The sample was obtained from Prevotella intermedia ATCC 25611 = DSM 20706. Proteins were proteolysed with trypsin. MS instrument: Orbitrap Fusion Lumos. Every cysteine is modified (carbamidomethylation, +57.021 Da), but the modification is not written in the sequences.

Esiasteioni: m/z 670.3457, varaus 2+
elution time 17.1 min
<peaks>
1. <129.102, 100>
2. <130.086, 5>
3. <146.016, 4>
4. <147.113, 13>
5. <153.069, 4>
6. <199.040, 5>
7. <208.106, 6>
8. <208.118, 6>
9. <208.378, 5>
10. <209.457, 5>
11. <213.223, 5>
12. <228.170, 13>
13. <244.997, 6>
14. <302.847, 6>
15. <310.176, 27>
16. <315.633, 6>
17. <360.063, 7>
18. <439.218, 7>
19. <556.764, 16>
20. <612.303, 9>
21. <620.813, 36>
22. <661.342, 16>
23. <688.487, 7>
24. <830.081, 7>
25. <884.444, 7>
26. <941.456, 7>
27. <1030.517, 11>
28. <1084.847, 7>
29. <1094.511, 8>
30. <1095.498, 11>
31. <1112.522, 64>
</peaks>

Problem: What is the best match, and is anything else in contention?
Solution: VKGNGTTKDEYK
Est. probability: 99%

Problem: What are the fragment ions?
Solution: y1-H2O = 129.102, y1-NH3 = 130.086, y1 = 147.113, b2 = 228.170, y2 = 310.176, y3 = 439.218, y10++ = 556.764, y11-NH3++ = 612.303, y11++ = 620.813, p-H2O++ = 661.342, y7 = 884.444, y8 = 941.456, b10 = 1030.517, y10-H2O = 1094.511, y10-NH3 = 1095.498, y10 = 1112.522

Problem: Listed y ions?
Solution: y1, y2, y3, y7, y8, y10 and y11.

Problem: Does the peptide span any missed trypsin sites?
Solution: The number of missed sites is 2: after K2 and K8.

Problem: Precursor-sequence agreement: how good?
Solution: With a calculated m/z of 670.3462, the error comes to -0.8 ppm.

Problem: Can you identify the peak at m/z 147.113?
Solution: The signal at m/z 147.113 is annotated y1: the last residue (K), charge 1+.